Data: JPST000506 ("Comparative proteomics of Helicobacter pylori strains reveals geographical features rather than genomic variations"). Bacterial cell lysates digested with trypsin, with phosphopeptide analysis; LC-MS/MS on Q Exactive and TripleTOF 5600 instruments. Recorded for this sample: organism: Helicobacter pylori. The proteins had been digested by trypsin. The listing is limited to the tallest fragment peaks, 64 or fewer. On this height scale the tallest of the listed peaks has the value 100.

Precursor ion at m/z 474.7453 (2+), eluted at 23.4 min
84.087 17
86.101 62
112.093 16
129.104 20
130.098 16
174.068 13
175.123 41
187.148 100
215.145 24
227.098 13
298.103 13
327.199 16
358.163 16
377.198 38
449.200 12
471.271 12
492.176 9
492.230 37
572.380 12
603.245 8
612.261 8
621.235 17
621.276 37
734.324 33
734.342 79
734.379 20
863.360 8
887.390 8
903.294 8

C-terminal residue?
R, arginine.

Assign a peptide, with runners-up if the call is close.
#1 TLLEDAMR	0.99

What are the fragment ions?
y1 175.123, a2 187.148, b2 215.145, int(LED) 358.163, y3 377.198, y4 492.230, y5-H2O 603.245, y5 621.276, y6 734.342

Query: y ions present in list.
y1, y3, y4, y5 and y6.

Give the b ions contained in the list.
b2.

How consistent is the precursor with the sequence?
m/z calculated: 474.7446. Resulting error: +1.5 ppm.

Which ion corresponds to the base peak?
m/z 187.148 represents a2, namely the first 2 residues (TL), charge 1+, minus CO.